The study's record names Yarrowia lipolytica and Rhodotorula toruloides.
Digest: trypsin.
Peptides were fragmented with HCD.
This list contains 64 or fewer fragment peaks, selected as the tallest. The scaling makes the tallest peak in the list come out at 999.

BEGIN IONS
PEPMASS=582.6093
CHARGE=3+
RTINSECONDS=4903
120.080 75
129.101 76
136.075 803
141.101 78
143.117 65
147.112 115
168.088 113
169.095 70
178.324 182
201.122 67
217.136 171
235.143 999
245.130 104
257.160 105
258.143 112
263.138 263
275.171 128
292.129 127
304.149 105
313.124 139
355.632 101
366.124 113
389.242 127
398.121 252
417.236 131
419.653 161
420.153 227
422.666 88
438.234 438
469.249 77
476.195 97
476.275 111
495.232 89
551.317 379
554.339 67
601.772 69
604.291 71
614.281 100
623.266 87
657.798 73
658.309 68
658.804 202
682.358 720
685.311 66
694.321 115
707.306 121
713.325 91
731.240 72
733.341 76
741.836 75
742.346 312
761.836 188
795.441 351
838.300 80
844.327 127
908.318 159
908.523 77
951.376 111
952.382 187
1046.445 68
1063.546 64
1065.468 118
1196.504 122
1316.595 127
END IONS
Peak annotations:
147.112,y1 +K
275.171,y2 +Q
438.234,y3 +Y
551.317,y4 +I
682.358,y5 +M
795.441,y6 +L
908.523,y7 +L
742.346,y12++
495.232,y12+++
263.138,b2 +VY
838.300,b7
951.376,b8 +L
129.101,y1-H2O
257.160,y2-H2O
258.143,y2-NH3
685.311,y11-NH3++
733.341,y12-H2O++
245.130,b2-H2O
1046.445,b9-H2O
235.143,a2
141.101,internal PA-CO
169.095,internal PA
292.129,internal YQ
136.075,imm Y
Peptide matches: {"VYPAPQELLMIYQK, carrying an iron(III) ion in place of three protons (+52.911 Da) at an undetermined site": 0.90}